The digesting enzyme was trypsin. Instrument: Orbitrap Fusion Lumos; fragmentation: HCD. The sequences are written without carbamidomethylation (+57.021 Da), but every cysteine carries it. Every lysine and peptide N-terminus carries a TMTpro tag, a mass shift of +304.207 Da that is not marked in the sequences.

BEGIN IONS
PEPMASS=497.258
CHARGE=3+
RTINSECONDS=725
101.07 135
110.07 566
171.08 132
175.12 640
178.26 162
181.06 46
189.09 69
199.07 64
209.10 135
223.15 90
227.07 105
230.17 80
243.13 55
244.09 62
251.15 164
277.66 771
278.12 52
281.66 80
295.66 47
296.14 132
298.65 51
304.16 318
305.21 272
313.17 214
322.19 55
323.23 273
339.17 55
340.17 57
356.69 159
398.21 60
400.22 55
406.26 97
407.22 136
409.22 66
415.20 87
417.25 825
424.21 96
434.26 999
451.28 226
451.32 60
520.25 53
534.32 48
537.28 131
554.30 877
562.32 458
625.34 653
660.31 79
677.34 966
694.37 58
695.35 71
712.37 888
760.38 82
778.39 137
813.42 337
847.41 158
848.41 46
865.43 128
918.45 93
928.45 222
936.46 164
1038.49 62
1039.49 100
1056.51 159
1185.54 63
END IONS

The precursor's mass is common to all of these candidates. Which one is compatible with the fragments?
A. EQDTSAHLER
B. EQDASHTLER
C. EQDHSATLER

Candidate A. Matched b and y ion counts: 19 for A, 10 for B and 10 for C.

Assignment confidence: high
Fragment assignments: 101.07 immonium Q, 110.07 immonium H, 171.08 int TS-H2O, 175.12 y1, 189.09 int TS, 209.10 int AH, 223.15 int HL-CO, 243.13 int LE, 244.09 int QD, 251.15 int HL, 277.66 y4²⁺, 278.12 int SAH-H2O, 296.14 int SAH, 304.16 y2, 305.21 whole tag, 313.17 y5²⁺, 322.19 int AHL, 356.69 y6²⁺, 398.21 y7-H2O²⁺, 400.22 y3-NH3, 406.26 a1, 407.22 y7²⁺, 409.22 int SAHL, 417.25 y3, 434.26 b1, 520.25 y9-NH3²⁺, 534.32 a2, 537.28 y4-NH3, 554.30 y4, 562.32 b2, 625.34 y5, 660.31 b3-NH3, 677.34 b3, 694.37 y6-H2O, 695.35 y6-NH3, 712.37 y6, 760.38 b4-H2O, 778.39 b4, 813.42 y7, 847.41 b5-H2O, 865.43 b5, 918.45 b6-H2O, 928.45 y8, 936.46 b6, 1038.49 y9-H2O, 1039.49 y9-NH3, 1056.51 y9